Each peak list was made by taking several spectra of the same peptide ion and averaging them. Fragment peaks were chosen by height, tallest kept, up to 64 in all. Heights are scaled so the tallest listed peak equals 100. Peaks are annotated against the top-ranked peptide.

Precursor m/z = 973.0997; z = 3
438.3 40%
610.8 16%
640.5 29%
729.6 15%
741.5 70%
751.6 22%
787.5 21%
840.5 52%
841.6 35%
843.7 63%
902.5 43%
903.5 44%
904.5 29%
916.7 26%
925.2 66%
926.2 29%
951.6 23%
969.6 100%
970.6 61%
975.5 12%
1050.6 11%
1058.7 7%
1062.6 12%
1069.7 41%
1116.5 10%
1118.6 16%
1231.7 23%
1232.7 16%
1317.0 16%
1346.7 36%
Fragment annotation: 438.3 (y4), 640.5 (y6), 741.5 (y7), 840.5 (y8), 969.6 (y9), 1231.7 (y11), 1346.7 (y12), 1317.0 (y23^2), 1062.6 (b11), 843.7 (b15^2), 951.6 (y9-18), 1050.6 (y10-18), 916.7 (b16-18^2), 841.6 (y8+i), 970.6 (y9+i), 1232.7 (y11+i)
Assignment: LATDGTGDHHGWYC(+57.02)N(+0.98)YVEVTTTGPHK
Match probability: 90%
Chemical formula: C127H181N35O43S
Residues the ladder does not order: L1-T3, D4-G11, W12-C14, Y16-V17, G23-K26

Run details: Sample organism: Zea mays. Fragmented by HCD. Fragment tolerance: 0.5 m/z.